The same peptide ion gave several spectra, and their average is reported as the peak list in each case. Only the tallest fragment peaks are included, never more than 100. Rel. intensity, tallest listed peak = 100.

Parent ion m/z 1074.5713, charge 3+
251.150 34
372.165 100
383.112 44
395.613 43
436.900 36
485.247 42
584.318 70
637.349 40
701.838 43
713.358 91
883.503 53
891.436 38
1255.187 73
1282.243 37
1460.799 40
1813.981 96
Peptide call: FSHLVEPGLN[Deamidated]WKPTFIDEVKPVNVEAVR [0.50]; alternatively FSHLVEPGLNWKPTFIDEVKPVN[Deamidated]VEAVR [0.05]; alternatively something unlisted [0.45]
The fragments leave the site open.
What each peak is (top candidate): {"251.150": "HL internal", "372.165": "b3+", "485.247": "b4+", "584.318": "b5+", "713.358": "b6+", "883.503": "y8+", "1255.187": "y22++"}

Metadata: The sample was obtained from Escherichia coli. MS2 fragmentation method: HCD.